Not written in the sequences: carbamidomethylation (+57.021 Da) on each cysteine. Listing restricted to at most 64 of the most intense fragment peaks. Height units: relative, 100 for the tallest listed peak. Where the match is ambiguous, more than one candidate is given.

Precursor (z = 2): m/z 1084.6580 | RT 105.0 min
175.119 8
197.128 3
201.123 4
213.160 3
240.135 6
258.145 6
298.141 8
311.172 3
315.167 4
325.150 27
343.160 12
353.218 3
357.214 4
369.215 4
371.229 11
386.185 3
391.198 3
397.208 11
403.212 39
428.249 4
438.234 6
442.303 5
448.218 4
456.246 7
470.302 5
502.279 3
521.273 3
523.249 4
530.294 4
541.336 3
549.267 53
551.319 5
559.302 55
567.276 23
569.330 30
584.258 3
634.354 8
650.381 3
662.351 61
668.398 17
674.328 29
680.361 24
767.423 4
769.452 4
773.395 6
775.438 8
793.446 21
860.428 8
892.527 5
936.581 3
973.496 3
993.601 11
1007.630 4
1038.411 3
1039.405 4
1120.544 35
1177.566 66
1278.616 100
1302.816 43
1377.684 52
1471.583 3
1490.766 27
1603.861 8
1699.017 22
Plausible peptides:
#1 IVTGVPEAVPVIGPPIVQ(deam)LLR (prob. 0.35)
Precursor neutral mass: 2167.301 Da
Ion assignments: {"175.119": "y(1)", "936.581": "y(8)", "993.601": "y(9)", "1302.816": "y(12)", "1699.017": "y(16)", "213.160": "b(2)", "371.229": "b(4)", "470.302": "b(5)", "767.423": "b(8)", "353.218": "b(4)-H2O", "442.303": "a(5)"}

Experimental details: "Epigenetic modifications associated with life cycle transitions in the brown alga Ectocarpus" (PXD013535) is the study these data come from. Biological source: Ectocarpus siliculosus. Recorded for this sample: strain: Ec32; material: histones from isolated nuclei; extract: acid-extracted histones, SDS-PAGE gel band, protease digest. Enzyme used for proteolysis: trypsin. Instrument = Q Exactive HF-X; fragmentation = HCD.